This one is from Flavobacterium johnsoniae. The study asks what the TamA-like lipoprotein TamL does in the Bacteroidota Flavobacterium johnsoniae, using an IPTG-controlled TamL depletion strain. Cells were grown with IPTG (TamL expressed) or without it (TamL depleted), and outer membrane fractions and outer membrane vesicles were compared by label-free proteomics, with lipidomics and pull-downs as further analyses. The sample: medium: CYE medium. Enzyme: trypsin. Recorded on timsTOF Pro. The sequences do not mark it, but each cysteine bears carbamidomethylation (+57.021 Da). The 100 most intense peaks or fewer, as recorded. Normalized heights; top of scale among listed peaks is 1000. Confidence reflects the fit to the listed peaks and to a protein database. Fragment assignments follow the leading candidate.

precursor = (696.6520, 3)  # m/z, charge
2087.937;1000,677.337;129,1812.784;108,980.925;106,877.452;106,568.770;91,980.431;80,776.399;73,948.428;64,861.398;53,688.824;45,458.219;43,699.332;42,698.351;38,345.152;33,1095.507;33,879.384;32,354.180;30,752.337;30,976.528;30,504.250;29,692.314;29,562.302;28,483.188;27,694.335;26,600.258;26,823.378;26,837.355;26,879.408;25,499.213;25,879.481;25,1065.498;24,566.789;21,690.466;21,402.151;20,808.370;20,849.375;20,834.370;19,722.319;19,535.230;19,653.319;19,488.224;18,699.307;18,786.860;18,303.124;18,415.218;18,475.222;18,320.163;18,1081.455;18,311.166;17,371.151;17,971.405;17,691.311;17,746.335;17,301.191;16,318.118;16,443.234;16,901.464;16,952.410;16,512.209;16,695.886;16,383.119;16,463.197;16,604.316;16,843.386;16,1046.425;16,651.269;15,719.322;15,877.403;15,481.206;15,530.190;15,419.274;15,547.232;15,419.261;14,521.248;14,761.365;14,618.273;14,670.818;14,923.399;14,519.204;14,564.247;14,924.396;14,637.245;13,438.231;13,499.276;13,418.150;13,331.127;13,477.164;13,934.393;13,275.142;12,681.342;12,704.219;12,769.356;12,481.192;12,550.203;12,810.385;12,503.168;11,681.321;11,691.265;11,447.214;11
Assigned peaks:
y3	301.19
y5	562.30
y7	808.37
y8	879.41
y9++	504.25
y10++	568.77
y15++	849.38
y16	1812.78
y17++	980.43
b5	651.27
b6	752.34
b7	823.38
b8	952.41
b9	1081.46
b14++	837.36
b17++	971.41
y8-H2O	861.40
b8-H2O	934.39
precursor	2087.94
y17++ M+1	980.93
Candidate peptides:
- KFDEMTAEEKADMFNGPK - 98%
Monoisotopic mass: 2086.9340 Da
Precursor error: +0.1 ppm
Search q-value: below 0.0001
Protein: Aminopeptidase (SAMN05444388_101787, A0A1M6Q3V5)
Position in protein: 294-311
Residues the ladder does not order: E4-M5, D12-M13, G16-P17
Likely interfering peptide: DAGSSVTVSFNPGR (2+), giving b4 331.13, y4 443.23, b7 618.27, y6 677.34, y8 877.45, y9 976.53